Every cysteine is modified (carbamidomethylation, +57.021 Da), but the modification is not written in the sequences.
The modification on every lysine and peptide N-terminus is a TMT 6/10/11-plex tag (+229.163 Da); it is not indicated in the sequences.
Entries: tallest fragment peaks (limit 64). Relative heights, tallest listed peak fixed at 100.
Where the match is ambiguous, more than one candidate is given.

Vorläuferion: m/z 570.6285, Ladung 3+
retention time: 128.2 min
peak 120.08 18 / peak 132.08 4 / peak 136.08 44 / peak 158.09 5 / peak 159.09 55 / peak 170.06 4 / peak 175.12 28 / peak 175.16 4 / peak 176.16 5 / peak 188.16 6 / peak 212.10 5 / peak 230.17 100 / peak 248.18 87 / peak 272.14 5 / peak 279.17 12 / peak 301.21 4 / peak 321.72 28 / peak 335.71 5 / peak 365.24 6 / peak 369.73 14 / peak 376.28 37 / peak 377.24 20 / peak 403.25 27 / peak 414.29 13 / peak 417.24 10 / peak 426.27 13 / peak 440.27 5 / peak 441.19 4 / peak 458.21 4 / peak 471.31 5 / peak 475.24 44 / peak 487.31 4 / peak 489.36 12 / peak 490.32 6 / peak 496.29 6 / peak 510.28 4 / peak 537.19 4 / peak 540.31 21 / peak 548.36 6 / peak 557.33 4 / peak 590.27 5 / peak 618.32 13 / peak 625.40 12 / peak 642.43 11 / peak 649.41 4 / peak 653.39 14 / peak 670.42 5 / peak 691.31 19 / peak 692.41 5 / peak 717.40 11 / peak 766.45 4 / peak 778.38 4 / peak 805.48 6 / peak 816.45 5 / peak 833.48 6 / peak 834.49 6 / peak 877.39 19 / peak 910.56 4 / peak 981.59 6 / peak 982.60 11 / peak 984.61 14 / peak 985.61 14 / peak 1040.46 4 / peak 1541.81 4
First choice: RGNLYWTDWNR
How sure: confident, 99%
Next best: none found
Calculated mass: 1708.8637 Da
Precursor mass error: -0.0 ppm
Bonds covered: 7 of 10
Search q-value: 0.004
Precursor neutral mass: 1708.864 Da
Specificity: one end was not made by the enzyme
Peak assignments: 136.08 = immonium Y; 158.09 = y(1)-NH3; 159.09 = immonium W; 175.12 = y(1); 230.17 = cleaved tag; 272.14 = y(2)-NH3; 279.17 = b(3)^2; 335.71 = b(4)^2; 417.24 = b(5)^2; 458.21 = y(3)-NH3; 475.24 = y(3); 510.28 = b(6)^2; 540.31 = b(3)-NH3; 557.33 = b(3); 590.27 = y(4); 618.32 = b(8)^2; 642.43 = a(4); 653.39 = b(4)-NH3; 670.42 = b(4); 691.31 = y(5); 805.48 = a(5); 816.45 = b(5)-NH3; 833.48 = b(5); 834.49 = b(5) iso1; 877.39 = y(6); 1040.46 = y(7)

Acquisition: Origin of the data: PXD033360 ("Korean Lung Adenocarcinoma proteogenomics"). The sample was obtained from Homo sapiens. The sample: material: lung tissue; clinical group: never-smoker lung adenocarcinoma without EGFR or ALK alteration; extract: tryptic peptides, high-pH reversed-phase fraction, global proteome; fraction: 4. Proteolysis was carried out with trypsin. Which instrument and fragmentation? Q Exactive and HCD.